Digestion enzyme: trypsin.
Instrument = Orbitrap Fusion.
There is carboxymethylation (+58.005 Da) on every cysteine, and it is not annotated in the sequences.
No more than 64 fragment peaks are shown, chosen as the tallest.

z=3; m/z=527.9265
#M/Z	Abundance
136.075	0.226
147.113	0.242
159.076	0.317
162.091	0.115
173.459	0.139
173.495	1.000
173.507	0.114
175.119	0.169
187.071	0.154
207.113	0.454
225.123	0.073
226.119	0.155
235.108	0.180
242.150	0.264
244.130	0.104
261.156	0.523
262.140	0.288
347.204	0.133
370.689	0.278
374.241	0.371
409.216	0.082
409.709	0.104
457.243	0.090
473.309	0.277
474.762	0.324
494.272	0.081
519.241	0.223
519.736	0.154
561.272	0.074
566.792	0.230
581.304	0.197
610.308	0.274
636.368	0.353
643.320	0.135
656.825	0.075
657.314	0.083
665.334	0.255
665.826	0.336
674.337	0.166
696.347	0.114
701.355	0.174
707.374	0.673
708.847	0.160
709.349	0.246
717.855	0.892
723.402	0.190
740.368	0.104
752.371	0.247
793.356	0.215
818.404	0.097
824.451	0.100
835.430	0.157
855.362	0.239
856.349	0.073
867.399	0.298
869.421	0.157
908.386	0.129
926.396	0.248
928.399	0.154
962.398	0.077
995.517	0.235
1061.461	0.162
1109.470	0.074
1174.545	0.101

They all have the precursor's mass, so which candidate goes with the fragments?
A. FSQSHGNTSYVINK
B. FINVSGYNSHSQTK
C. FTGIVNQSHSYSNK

FSQSHGNTSYVINK, candidate A.

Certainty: 0.99
Fragment matches: 147.11 -> y1, 261.16 -> y2, 374.24 -> y3, 473.31 -> y4, 636.37 -> y5, 723.40 -> y6, 824.45 -> y7, 995.52 -> y9, 566.79 -> y10²⁺, 610.31 -> y11²⁺, 674.34 -> y12²⁺, 717.86 -> y13²⁺, 235.11 -> b2, 1109.47 -> b10, 244.13 -> y2-NH3, 665.33 -> y12-H2O²⁺, 665.83 -> y12-NH3²⁺, 708.85 -> y13-H2O²⁺, 928.40 -> b9-H2O, 207.11 -> a2, 136.08 -> imm(Y), 709.35 -> y13-H2O²⁺ M+1